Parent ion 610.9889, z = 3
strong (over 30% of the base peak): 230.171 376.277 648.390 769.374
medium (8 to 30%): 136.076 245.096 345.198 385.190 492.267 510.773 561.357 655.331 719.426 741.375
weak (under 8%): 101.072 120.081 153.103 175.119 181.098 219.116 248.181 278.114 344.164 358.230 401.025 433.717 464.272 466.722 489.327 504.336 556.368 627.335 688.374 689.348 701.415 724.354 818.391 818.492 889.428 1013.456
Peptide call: (tmt)-DFYNPM(ox)VASGQK(tmt), probability 99%
Modifications: a TMT 6/10/11-plex tag on the N-terminus, oxidation on M6 and a TMT 6/10/11-plex tag on K12
Elemental formula: C76[13C]8H129N17[15N]2O24S
Calculated monoisotopic mass: 1829.9388 Da
Error: +3.3 ppm
Matched intensity: 84%
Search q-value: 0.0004
Source protein: Claudin-4 (Cldn4, O35054)
Location: 146-157
Species: Mus musculus
Measured neutral mass: 1829.945 Da
Order taken from the database: P5-M6
Matched peaks:
  376.277 y1
  504.336 y2
  561.357 y3
  648.390 y4
  719.426 y5
  818.492 y6
  345.198 b1
  492.267 b2
  655.331 b3
  769.374 b4
  1013.456 b6
  701.415 y5-H2O
  464.272 a2
  627.335 a3
  741.375 a4
  245.096 internal PM(ox)
  278.114 internal YN
  344.164 internal PM(ox)V
  101.072 imm. Q
  120.081 imm. F
  136.076 imm. Y
  230.171 intact tag

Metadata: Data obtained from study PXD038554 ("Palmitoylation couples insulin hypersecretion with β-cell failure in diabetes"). The specimen is from Mus musculus. Protein cleavage by trypsin. Instrument used: Q Exactive HF.